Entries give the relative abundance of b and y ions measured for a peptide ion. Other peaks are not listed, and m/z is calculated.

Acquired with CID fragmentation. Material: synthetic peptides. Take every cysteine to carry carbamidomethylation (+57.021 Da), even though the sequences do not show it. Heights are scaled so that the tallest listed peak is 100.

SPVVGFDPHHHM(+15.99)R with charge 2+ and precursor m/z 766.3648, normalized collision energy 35
284.160 7 b3
322.154 3 y2
383.229 9 b4
415.696 7 y6++
440.250 5 b5
459.213 11 y3
473.209 2 y7++
537.262 2 b10++
546.743 1 y8++
575.254 9 y9++
587.319 7 b6
596.272 12 y4
624.788 13 y10++
674.322 15 y11++
702.346 76 b7
733.331 7 y5
830.384 100 y6
936.457 9 b9
945.411 7 y7
1073.516 14 b10
1092.479 4 y8
1149.501 11 y9
1210.575 4 b11
1248.569 3 y10
1347.637 1 y11
1357.611 1 b12

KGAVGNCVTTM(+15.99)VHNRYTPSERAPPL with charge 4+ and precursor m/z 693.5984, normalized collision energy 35
207.129 1 b5++
229.155 3 y2
257.161 1 b3
264.150 2 b6++
277.176 1 y5++
326.207 10 y3
344.166 8 b7++
356.229 7 b4
385.214 1 y7++
393.700 1 b8++
397.245 2 y4
413.251 4 b5
433.740 21 y8++
444.224 12 b9++
467.581 1 y12+++
484.264 2 y9++
494.748 2 b10++
513.267 15 y13+++
527.294 9 b6
546.290 6 y14+++
547.936 11 b15+++
553.346 7 y5
568.265 5 b11++
595.302 10 y15+++
602.291 10 b16+++
628.984 23 y16+++
643.846 10 y11++
662.667 21 y17+++
686.329 1 b13++
687.324 2 b7
695.690 1 y18+++
697.335 1 b19+++
700.868 24 y12++
740.349 4 b20+++
743.350 7 b14++
749.033 6 y19+++
769.397 90 y13++
769.420 90 y7
786.393 22 b8
787.048 16 y20+++
792.383 12 b21+++
806.055 32 y21+++
818.931 48 y14++
821.401 3 b15++
839.078 15 y22+++
848.413 13 b23+++
862.757 8 y23+++
866.473 68 y8
880.764 7 b24+++
881.764 72 y24+++
887.440 16 b9
892.449 36 y15++
902.933 5 b16++
942.973 52 y16++
953.457 25 b17++
967.521 7 y9
988.488 5 b10
993.497 100 y17++
1043.031 13 y18++
1045.499 1 b19++
1110.020 1 b20++
1123.046 6 y19++
1130.584 3 y10
1135.523 3 b11
1180.068 2 y20++
1208.578 6 y21++
1223.589 1 b22++
1234.592 3 b12
1293.631 1 y23++
1371.651 1 b13
1537.787 1 y13

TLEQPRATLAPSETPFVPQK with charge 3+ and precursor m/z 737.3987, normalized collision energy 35
215.139 1 b2
275.171 1 y2
344.182 3 b3
358.211 6 y6++
363.201 1 b6++
372.224 37 y3
398.719 1 b7++
408.734 4 y7++
449.243 2 b8++
471.293 4 y4
472.240 4 b4
473.256 4 y8++
505.785 8 b9++
516.772 2 y9++
541.304 42 b10++
565.298 100 y10++
569.293 2 b5
589.830 6 b11++
600.817 15 y11++
618.361 3 y5
633.346 6 b12++
657.359 3 y12++
697.867 19 b13++
707.882 4 y13++
715.414 49 y6
725.394 15 b6
748.391 12 b14++
796.431 3 b7
796.918 3 b15++
816.461 17 y7
821.452 1 y15++
869.978 7 y16++
870.452 15 b16++
897.479 2 b8
934.007 5 y17++
945.504 8 y8
968.512 9 b18++
1010.563 10 b9
1032.536 11 y9
1032.542 11 b19++
1081.600 66 b10
1129.589 33 y10
1178.653 1 b11
1200.626 2 y11
1265.685 1 b12
1313.710 1 y12
1394.727 1 b13
1414.758 1 y13
1485.795 1 y14
1495.775 1 b14

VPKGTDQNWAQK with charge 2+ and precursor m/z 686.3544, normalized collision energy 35
197.128 1 b2
275.171 3 y2
325.223 9 b3
346.208 5 y3
382.245 2 b4
445.212 1 y7++
483.293 3 b5
513.754 2 b9++
524.246 1 y9++
532.288 5 y4
549.272 1 b10++
588.294 100 y10++
598.320 27 b6
613.302 5 b11++
636.820 97 y11++
646.331 5 y5
726.378 3 b7
774.389 32 y6
840.421 3 b8
889.416 5 y7
990.464 7 y8
1026.500 8 b9
1047.485 43 y9
1097.537 11 b10
1175.580 11 y10
1225.596 8 b11
1272.633 1 y11

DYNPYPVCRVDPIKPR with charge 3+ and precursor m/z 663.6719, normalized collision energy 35
257.179 1 y4++
272.172 1 y2
279.098 4 b2
305.705 4 y5++
363.219 1 y6++
393.140 4 b3
400.267 1 y3
490.193 2 b4
513.351 2 y4
583.258 2 b9++
610.404 26 y5
620.353 7 y10++
632.793 11 b10++
653.257 13 b5
668.880 7 y11++
690.306 2 b11++
725.430 2 y6
750.309 8 b6
750.411 8 y12++
795.375 3 b13++
798.938 100 y13++
824.499 1 y7
849.378 2 b7
855.959 11 y14++
859.422 1 b14++
907.948 1 b15++
937.491 1 y15++
980.600 1 y8
1009.408 1 b8
1140.631 1 y9
1165.510 1 b9
1239.699 1 y10
1264.578 1 b10
1336.752 1 y11
1379.605 1 b11
1717.837 1 b14

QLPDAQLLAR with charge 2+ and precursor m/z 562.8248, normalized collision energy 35
175.119 3 y1
242.150 20 b2
246.156 17 y2
336.214 1 y6++
339.203 1 b3
359.240 13 y3
442.253 96 y8++
454.230 1 b4
472.324 19 y4
525.267 3 b5
600.383 12 y5
653.325 1 b6
671.420 5 y6
766.409 1 b7
786.447 3 y7
879.493 3 b8
883.500 100 y8
950.531 1 b9
996.584 1 y9

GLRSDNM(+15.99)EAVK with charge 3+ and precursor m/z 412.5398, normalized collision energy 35
147.113 24 y1
159.113 1 y3++
164.111 1 b3++
171.113 6 b2
207.627 1 b4++
246.181 25 y2
265.140 13 b5++
297.152 36 y5++
317.218 65 y3
322.162 7 b6++
327.214 9 b3
354.173 30 y6++
395.679 63 b7++
446.261 100 y4
455.203 10 y8++
460.201 27 b8++
495.719 40 b9++
529.273 27 b5
533.253 99 y9++
545.253 35 b10++
589.795 1 y10++
593.296 35 y5
643.316 17 b6
707.339 3 y6
790.351 2 b7
822.366 1 y7
919.394 1 b8
990.431 2 b9

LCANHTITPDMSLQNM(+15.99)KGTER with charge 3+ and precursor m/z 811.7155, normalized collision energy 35
274.122 7 b2
298.634 1 b5++
304.162 3 y2
345.159 4 b3
349.158 1 b6++
369.184 2 y6++
405.209 4 y3
426.206 5 y7++
456.224 2 b8++
459.202 8 b4
462.231 31 y4
490.235 3 y8++
504.750 2 b9++
546.777 7 y9++
562.264 9 b10++
590.293 28 y10++
590.326 28 y5
596.261 25 b5
655.813 81 y11++
671.300 10 b12++
697.309 39 b6
713.327 10 y12++
727.842 12 b13++
737.361 16 y6
761.853 35 y13++
812.377 1 y14++
848.893 3 b15++
851.404 30 y7
868.919 58 y15++
911.440 36 b8
919.443 100 y16++
922.410 12 b16++
979.463 49 y8
986.458 4 b17++
987.972 60 y17++
1008.493 3 b9
1014.969 7 b18++
1044.994 22 y18++
1065.492 5 b19++
1080.512 40 y19++
1092.547 12 y9
1123.520 30 b10
1130.014 8 b20++
1160.528 4 y20++
1179.579 9 y10
1254.561 6 b11
1310.619 5 y11
1341.593 5 b12
1425.646 2 y12
1454.677 5 b13
1522.699 5 y13
1582.735 3 b14
1623.746 2 y14
1696.778 1 b15
1736.831 1 y15
1837.878 1 y16
1843.814 1 b16

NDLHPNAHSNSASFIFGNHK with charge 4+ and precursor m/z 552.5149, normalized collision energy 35
201.440 2 y5+++
228.122 3 y4++
230.077 7 b2
284.172 3 y2
288.157 2 y7+++
301.656 25 y5++
317.168 1 y8+++
329.486 1 b9+++
343.161 10 b3
346.162 1 b6++
358.198 11 y6++
367.500 5 b10+++
369.858 1 y10+++
396.511 2 b11+++
398.215 4 y3
420.190 5 b12+++
431.732 5 y7++
436.883 7 y12+++
449.201 6 b13+++
450.210 13 b8++
455.236 47 y4
475.248 9 y8++
480.220 20 b4
498.224 3 b14+++
506.248 1 y14+++
544.262 80 y15+++
576.613 83 y16+++
594.263 6 b11++
602.305 100 y5
611.304 5 y11++
622.299 93 y17+++
629.782 7 b12++
654.820 37 y12++
659.994 56 y18+++
673.298 38 b13++
687.649 9 b19+++
691.316 1 b6
698.336 12 y19+++
715.389 24 y6
723.350 12 y13++
746.832 58 b14++
758.868 4 y14++
762.353 7 b7
803.374 40 b15++
815.890 4 y15++
862.457 3 y7
864.416 21 y16++
876.908 2 b16++
899.412 1 b8
905.419 2 b17++
949.489 2 y8
962.440 1 b18++
986.444 1 b9
1020.526 1 y9
1221.601 1 y11
1308.633 1 y12

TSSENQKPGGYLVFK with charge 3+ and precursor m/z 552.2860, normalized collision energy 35
189.087 8 b2
197.128 1 y3++
276.119 4 b3
294.181 2 y2
335.202 1 y5++
363.713 1 y6++
388.183 9 b7++
392.224 2 y7++
393.250 11 y3
405.162 5 b4
436.709 4 b8++
440.750 29 y8++
465.220 1 b9++
504.797 14 y9++
506.334 7 y4
519.205 19 b5
568.827 4 y10++
575.262 6 b11++
625.848 19 y11++
631.804 4 b12++
647.263 2 b6
669.397 2 y5
681.338 12 b13++
690.370 22 y12++
726.419 5 y6
733.886 100 y13++
754.873 60 b14++
775.358 4 b7
777.402 7 y14++
783.440 2 y7
872.411 1 b8
880.493 8 y8
929.432 1 b9
1008.588 1 y9
1250.689 1 y11